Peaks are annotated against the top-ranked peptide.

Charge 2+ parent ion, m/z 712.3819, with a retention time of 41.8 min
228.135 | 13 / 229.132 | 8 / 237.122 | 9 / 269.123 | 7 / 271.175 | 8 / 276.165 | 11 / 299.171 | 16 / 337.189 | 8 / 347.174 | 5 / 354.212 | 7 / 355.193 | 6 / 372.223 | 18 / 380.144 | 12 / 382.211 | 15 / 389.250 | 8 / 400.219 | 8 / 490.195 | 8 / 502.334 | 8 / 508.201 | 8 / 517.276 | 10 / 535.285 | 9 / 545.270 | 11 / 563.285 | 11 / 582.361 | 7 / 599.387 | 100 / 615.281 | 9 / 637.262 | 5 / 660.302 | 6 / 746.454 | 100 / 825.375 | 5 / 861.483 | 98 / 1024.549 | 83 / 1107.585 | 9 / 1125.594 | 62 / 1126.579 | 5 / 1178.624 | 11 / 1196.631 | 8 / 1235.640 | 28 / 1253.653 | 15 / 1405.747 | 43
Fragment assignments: 276.165 y2, 389.250 y3, 502.334 y4, 599.387 y5, 746.454 y6, 861.483 y7, 1024.549 y8, 1125.594 y9, 1196.631 y10, 1253.653 y11, 228.135 b3, 299.171 b4, 400.219 b5, 563.285 b6, 825.375 b8, 372.223 y3-NH3, 582.361 y5-NH3, 1107.585 y9-H2O, 1178.624 y10-H2O, 1235.640 y11-H2O, 382.211 b5-H2O, 545.270 b6-H2O, 660.302 b7-H2O, 271.175 a4, 535.285 a6, 380.144 internal-TYD
Proposed peptide: GLGATYDFPLITR [0.99]
Modifications: none; Theoretical neutral mass: 1422.7507 Da; Mass error: -1.0 ppm; Bond coverage: 10 of 12; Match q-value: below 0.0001; From protein: Hpt domain-containing protein (CCNA_01278, A0A0H3C6Y4); Residues: 85-97

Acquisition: This sample is of Caulobacter vibrioides NA1000 origin. Experimental condition: strain: NA1000; material: whole cells. Cleavage enzyme: trypsin. The measurements were made on timsTOF Pro.